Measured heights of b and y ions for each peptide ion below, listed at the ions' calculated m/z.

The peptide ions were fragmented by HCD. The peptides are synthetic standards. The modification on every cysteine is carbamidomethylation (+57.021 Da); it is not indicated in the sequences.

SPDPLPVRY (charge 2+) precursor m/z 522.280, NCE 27
182.08 1 y1
185.09 29 b2
267.66 2 y4^2
300.12 73 b3
324.20 2 y5^2
338.18 3 y2
372.72 31 y6^2
397.17 5 b4
430.24 13 y7^2
431.74 4 b8^2
437.25 1 y3
478.76 30 y8^2
510.26 11 b5
534.30 74 y4
607.31 1 b6
647.39 10 y5
706.38 1 b7
744.44 100 y6
859.47 25 y7
862.48 1 b8
956.52 1 y8

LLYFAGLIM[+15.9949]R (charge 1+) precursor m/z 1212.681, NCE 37
175.12 92 y1
227.18 100 b2
390.24 76 b3
537.31 14 b4
608.34 12 b5
665.37 78 b6
778.45 38 b7
891.53 8 b8

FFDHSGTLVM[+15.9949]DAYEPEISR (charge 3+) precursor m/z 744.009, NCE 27
175.12 3 y1
262.15 9 y2
295.14 1 b2
301.17 21 y5^2
375.24 5 y3
447.22 2 y7^2
453.21 4 b8^2
502.75 6 b9^2
504.28 3 y4
547.23 2 b4
576.26 8 b10^2
601.33 100 y5
613.77 7 y10^2
633.78 28 b11^2
663.31 2 y11^2
669.30 12 b12^2
691.28 1 b6
719.85 1 y12^2
730.37 41 y6
750.83 1 b13^2
792.33 8 b7
815.35 1 b14^2
893.44 66 y7
905.42 26 b8
964.47 14 y8
968.44 1 y17^2
1004.48 33 b9
1079.50 26 y9
1151.52 4 b10
1226.54 8 y10
1266.55 4 b11
1325.60 1 y11
1337.58 8 b12
1500.65 1 b13
1629.69 2 b14

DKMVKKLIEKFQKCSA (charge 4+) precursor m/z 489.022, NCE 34
177.09 40 y2
244.13 70 b2
337.12 30 y3
365.72 36 b6^2
370.67 12 y6^2
375.17 41 b3
422.26 27 b7^2
434.72 24 y7^2
451.25 48 y11^3
454.27 14 b11^3
465.21 32 y4
474.24 31 b4
478.80 8 b8^2
493.95 19 y12^3
499.24 29 y8^2
526.97 19 y13^3
539.66 6 b13^3
543.32 9 b9^2
555.78 67 y9^2
570.65 100 y14^3
593.00 10 b14^3
593.27 15 y5
602.33 18 b5
607.37 12 b10^2
612.33 71 y10^2
622.01 10 b15^3
676.37 39 y11^2
740.34 15 y6
789.96 8 y13^2
868.43 10 y7
997.48 9 y8

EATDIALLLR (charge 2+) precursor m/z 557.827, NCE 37
175.12 22 y1
201.09 11 b2
288.20 10 y2
302.13 1 b3
401.29 19 y3
417.16 4 b4
514.37 36 y4
530.25 1 b5
585.41 100 y5
601.28 1 b6
698.49 35 y6
813.52 27 y7
914.57 25 y8
985.60 3 y9

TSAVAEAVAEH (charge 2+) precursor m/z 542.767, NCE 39
156.08 100 y1
189.09 11 b2
260.12 5 b3
285.12 6 y2
328.16 4 y6^2
356.16 11 y3
455.22 3 y4
526.26 3 y5
655.30 2 y6
726.34 4 y7

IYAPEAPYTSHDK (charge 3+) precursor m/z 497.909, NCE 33
147.11 8 y1
243.62 1 y4^2
262.14 13 y2
277.15 68 b2
294.14 2 y5^2
348.19 15 b3
375.67 1 y6^2
399.20 20 y3
424.20 39 y7^2
445.24 3 b4
459.72 12 y8^2
486.23 22 y4
524.24 2 y9^2
572.77 85 y10^2
574.29 7 b5
587.28 38 y5
608.29 13 y11^2
645.32 7 b6
742.38 1 b7
750.34 25 y6
847.39 100 y7
918.43 43 y8
1047.47 20 y9
1144.53 9 y10

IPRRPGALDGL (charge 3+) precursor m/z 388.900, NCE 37
132.10 23 y1
189.12 7 y2
211.14 1 b2
262.18 2 b4^2
339.21 5 b6^2
367.25 1 b3
374.73 25 b7^2
431.27 16 b8^2
488.79 100 b9^2
517.30 24 b10^2
523.35 2 b4
526.30 1 y10^2
677.42 2 b6
748.46 5 b7

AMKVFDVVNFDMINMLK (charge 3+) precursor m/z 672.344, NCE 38
147.11 52 y1
203.08 6 b2
260.20 42 y2
331.18 20 b3
391.24 37 y3
396.21 3 b7^2
430.25 88 b4
505.28 89 y4
577.32 31 b5
618.36 51 y5
692.34 95 b6
749.40 67 y6
791.41 100 b7
793.39 4 y13^2
864.43 78 y7
890.48 18 b8
1004.52 9 b9
1011.50 37 y8
1125.54 33 y9

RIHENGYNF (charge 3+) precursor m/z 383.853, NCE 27
166.09 32 y1
204.13 1 b3^2
268.65 4 b4^2
270.19 2 b2
325.67 26 b5^2
354.18 100 b6^2
407.25 10 b3
435.71 6 b7^2
492.74 9 b8^2
536.29 5 b4
650.34 2 b5
707.36 25 b6
870.42 8 b7

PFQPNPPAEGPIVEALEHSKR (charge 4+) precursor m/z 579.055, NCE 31
175.12 29 y1
245.13 19 b2
264.16 5 y4^2
373.19 93 b3
390.25 6 y3
420.74 10 y7^2
426.91 17 y11^3
470.24 6 b4
485.26 12 y8^2
527.30 28 y4
534.79 33 y9^2
544.96 19 y15^3
577.31 100 y16^3
584.28 83 b5
591.34 7 y10^2
639.86 31 y11^2
656.35 20 y5
668.37 40 y12^2
681.34 6 b6
732.89 30 y13^2
768.41 34 y14^2
769.43 29 y6
816.94 89 y15^2
840.47 19 y7
969.51 27 y8
1068.58 14 y9

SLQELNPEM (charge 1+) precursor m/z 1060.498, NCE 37
150.06 7 y1
201.12 79 b2
279.10 16 y2
329.18 100 b3
376.15 88 y3
458.22 90 b4
490.20 6 y4
571.31 9 b5